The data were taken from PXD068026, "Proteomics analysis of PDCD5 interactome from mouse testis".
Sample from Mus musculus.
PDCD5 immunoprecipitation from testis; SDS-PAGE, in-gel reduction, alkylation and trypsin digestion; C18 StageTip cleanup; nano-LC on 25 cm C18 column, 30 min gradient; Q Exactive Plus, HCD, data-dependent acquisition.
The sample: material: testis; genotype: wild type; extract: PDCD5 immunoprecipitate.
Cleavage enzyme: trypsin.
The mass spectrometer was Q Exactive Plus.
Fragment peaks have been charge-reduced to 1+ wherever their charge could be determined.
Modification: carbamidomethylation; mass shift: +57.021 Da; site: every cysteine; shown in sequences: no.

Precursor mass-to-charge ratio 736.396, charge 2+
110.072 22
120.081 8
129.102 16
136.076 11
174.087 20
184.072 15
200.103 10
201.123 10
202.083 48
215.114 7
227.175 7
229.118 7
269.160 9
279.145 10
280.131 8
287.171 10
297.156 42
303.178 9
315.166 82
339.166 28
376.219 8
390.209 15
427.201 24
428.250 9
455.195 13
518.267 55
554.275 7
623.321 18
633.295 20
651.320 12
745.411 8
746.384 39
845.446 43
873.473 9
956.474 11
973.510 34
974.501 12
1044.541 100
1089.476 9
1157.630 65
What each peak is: nothing assigned
Interpretation: unassigned
Precursor neutral mass: 1470.777 Da